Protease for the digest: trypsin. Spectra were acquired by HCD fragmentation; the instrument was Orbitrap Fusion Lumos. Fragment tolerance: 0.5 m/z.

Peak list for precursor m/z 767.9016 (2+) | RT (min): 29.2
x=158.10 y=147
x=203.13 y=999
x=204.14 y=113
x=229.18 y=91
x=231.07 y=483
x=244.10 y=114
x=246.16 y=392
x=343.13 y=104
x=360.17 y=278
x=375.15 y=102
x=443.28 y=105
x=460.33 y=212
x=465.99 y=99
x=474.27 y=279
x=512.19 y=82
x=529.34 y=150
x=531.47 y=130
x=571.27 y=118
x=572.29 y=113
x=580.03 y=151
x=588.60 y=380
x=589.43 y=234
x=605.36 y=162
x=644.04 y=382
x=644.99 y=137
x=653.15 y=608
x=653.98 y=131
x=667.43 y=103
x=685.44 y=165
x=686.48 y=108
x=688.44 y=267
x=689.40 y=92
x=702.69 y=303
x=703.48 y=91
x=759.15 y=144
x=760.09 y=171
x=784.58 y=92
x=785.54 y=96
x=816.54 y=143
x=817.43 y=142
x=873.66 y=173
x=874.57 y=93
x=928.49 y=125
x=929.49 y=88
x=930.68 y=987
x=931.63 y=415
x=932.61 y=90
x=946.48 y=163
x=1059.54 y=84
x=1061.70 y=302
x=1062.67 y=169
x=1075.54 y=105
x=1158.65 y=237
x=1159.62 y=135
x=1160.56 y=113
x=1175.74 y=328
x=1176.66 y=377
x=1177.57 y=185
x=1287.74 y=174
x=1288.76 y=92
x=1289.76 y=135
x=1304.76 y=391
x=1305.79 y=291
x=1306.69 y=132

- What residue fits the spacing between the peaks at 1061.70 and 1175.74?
  Taking the difference yields 114.04, in agreement with asparagine (N), residue mass 114.04.

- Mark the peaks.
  {"a2": 203.13, "y9": 930.68, "y12^2": 653.15, "b2": 231.07, "y9 M+1": 931.63, "y2": 246.16, "y12": 1304.76, "y11^2": 588.60, "b11": 1176.66, "y11": 1175.74, "y13^2": 702.69, "y10": 1061.70, "y12 M+1": 1305.79, "b4": 474.27, "b3": 360.17, "y6": 688.44, "b11-H2O or y11-NH3": 1158.65, "y4": 460.33, "b11 M+1": 1177.57, "y12-NH3": 1287.74, "y8": 873.66, "y10 M+1": 1062.67, "b9": 946.48, "b5": 605.36, "p-H2O^2": 759.15, "y7": 816.54, "b12": 1289.76, "y10^2": 531.47, "b9-H2O": 928.49, "b10": 1075.54, "y4-NH3": 443.28, "y9^2": 465.99, "y8 M+1": 874.57, "y12-NH3 M+1": 1288.76, "y6 M+1": 689.40, "y2-NH3": 229.18}

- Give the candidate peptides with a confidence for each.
  MVENMGGKVETIVK [99%]

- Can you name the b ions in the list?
  b2, b3, b4, b5, b9, b10, b11 and b12.